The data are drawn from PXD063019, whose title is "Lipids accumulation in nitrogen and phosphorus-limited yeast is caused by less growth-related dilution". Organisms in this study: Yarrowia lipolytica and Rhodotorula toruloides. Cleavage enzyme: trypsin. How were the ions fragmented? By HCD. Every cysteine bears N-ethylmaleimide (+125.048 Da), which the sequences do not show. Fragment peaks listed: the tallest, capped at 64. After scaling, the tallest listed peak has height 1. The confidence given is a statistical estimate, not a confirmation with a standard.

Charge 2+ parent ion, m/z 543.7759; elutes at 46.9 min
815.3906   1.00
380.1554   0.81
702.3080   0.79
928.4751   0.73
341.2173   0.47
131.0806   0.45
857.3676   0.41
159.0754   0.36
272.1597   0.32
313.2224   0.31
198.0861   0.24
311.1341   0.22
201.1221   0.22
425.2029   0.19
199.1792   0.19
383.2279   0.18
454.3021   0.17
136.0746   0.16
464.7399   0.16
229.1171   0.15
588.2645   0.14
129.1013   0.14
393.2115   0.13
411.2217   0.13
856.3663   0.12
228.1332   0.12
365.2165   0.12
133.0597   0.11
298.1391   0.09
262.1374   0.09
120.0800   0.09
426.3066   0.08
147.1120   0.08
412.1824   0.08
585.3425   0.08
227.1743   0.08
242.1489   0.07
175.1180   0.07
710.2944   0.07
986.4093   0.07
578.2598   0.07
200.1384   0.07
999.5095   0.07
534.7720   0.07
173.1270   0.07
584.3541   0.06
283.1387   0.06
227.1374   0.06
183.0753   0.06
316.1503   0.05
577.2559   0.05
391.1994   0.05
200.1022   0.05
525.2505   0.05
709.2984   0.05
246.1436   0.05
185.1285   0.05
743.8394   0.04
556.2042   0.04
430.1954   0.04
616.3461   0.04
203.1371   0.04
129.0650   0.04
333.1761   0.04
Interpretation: SALLNYYDK
Confidence: very strong
Also possible: none found
Chemical formula: C50H75N11O16; Monoisotopic mass: 1085.5393 Da; Neutral mass: 1085.537 Da; Order not fixed by the main ion series: none
Assigned peaks:
129.1013 → y1-H2O
131.0806 → a2
136.0746 → immonium Y
147.1120 → y1
159.0754 → b2
185.1285 → AL internal
199.1792 → LL-CO internal
200.1384 → LN-CO internal
227.1743 → LL internal
228.1332 → LN internal
262.1374 → y2
272.1597 → b3
341.2173 → LLN internal
391.1994 → LNY internal
425.2029 → y3
464.7399 → y7²⁺
534.7720 → p-H2O²⁺
556.2042 → NYYD internal
588.2645 → y4
702.3080 → y5
815.3906 → y6
928.4751 → y7
999.5095 → y8